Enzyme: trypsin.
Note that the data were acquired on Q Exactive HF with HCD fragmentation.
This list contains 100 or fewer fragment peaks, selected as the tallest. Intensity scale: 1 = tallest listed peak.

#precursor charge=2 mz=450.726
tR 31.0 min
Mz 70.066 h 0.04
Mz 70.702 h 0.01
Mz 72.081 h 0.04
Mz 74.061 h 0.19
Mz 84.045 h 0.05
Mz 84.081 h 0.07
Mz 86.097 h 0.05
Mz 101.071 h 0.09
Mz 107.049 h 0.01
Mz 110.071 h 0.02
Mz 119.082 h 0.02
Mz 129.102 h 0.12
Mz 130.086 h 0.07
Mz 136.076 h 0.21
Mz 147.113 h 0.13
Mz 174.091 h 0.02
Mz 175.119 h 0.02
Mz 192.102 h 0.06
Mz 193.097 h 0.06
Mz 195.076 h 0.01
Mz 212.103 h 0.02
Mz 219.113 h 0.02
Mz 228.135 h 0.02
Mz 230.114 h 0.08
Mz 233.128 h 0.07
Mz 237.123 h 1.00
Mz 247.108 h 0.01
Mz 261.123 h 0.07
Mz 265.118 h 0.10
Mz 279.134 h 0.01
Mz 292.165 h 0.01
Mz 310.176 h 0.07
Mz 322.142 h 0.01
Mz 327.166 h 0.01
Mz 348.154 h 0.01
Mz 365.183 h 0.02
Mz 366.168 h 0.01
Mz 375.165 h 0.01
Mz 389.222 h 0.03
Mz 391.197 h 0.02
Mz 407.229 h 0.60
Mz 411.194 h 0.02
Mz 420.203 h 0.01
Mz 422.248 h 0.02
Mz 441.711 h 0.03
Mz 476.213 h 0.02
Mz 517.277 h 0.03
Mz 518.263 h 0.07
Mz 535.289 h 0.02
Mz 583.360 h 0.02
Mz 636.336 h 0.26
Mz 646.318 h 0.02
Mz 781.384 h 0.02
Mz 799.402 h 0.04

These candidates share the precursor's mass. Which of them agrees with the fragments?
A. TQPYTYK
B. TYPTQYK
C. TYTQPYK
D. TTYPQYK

TYTQPYK, labeled C. b and y ions matched: 5 for A, 5 for B, 8 for C and 5 for D.

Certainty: 0.99
Ion assignments: [(70.066, "immonium P"), (74.061, "a1"), (84.045, "immonium Q-NH3"), (84.081, "immonium K-NH3"), (101.071, "immonium Q"), (129.102, "y1-H2O"), (130.086, "y1-NH3"), (136.076, "immonium Y"), (147.113, "y1"), (212.103, "internal TQ-H2O"), (230.114, "internal TQ"), (233.128, "internal PY-CO"), (237.123, "a2"), (247.108, "b2-H2O"), (261.123, "internal PY"), (265.118, "b2"), (292.165, "y2-H2O"), (310.176, "y2"), (327.166, "internal TQP"), (348.154, "b3-H2O"), (366.168, "b3"), (391.197, "y6-H2O++"), (407.229, "y3"), (476.213, "b4-H2O"), (517.277, "y4-H2O"), (518.263, "y4-NH3"), (535.289, "y4"), (636.336, "y5"), (781.384, "y6-H2O"), (799.402, "y6")]